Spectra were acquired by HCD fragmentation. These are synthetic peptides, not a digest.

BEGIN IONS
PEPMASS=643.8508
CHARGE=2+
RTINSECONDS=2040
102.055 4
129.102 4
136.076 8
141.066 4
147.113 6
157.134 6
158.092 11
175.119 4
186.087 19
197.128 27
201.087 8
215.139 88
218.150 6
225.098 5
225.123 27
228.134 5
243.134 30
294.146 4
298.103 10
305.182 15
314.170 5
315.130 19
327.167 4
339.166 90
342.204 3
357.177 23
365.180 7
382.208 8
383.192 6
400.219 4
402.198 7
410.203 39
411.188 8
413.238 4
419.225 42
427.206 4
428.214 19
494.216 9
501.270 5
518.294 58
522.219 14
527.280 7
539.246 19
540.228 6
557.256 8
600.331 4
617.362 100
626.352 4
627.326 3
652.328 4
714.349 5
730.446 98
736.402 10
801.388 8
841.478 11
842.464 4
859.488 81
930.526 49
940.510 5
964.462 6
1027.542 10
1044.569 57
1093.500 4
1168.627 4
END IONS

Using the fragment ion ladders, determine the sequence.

The 2+ precursor ion, m/z 643.8508, has neutral mass 1285.687 Da.

Reading the y ions from the C-terminus, with water plus a proton (19.018) as the start:
y1 147.113: +128.095 = K
y2 218.150: +71.037 = A
y3 305.182: +87.032 = S
y4 419.225: +114.043 = N
y5 518.294: +99.069 = V
y6 617.362: +99.068 = V
y7 730.446: +113.084 = L/I
y8 859.488: +129.042 = E
y9 930.526: +71.038 = A
y10 1044.569: +114.043 = N
How far from the last y ion to MH+? 242.13 = a gap that fits E + L/I, or K + N (order open)

Start at 1.007 (a proton) and follow the b series from the N-terminus:
b2 243.134: +242.127 = a gap that fits E + L/I, or K + N (order open)
b3 357.177: +114.043 = N
b4 428.214: +71.037 = A
b5 557.256: +129.042 = E

Reading, N- to C-terminus: <gap 242.127>NAELVVNSAK (unresolved stretches are given as masses). Mass does not tell L from I, so L stands for either.

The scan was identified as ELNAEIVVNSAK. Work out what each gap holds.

- EL: calculated 242.127, observed 242.127
Total: 1285.688 Da calculated, 1285.687 Da from the precursor.

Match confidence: secure
Peak identities: y_1 147.113, y_2 218.150, y_3 305.182, y_4 419.225, y_5 518.294, y_6 617.362, y_7 730.446, y_8 859.488, y_9 930.526, y_10 1044.569, b_2 243.134, b_3 357.177, b_4 428.214, b_5 557.256, y_1-H2O 129.102, y_4-NH3 402.198, y_5-NH3 501.270, y_6-NH3 600.331, y_8-H2O 841.478, y_8-NH3 842.464, y_10-NH3 1027.542, b_2-H2O 225.123, b_3-H2O 339.166, b_4-H2O 410.203, b_4-NH3 411.188, b_5-H2O 539.246, b_5-NH3 540.228, b_6-H2O 652.328, a_1 102.055, a_2 215.139, a_4 400.219, int NA-CO 158.092, int NA 186.087, int AE 201.087, int LN 228.134, int AEI 314.170, int NAE 315.130, int EIV 342.204, int AEIV 413.238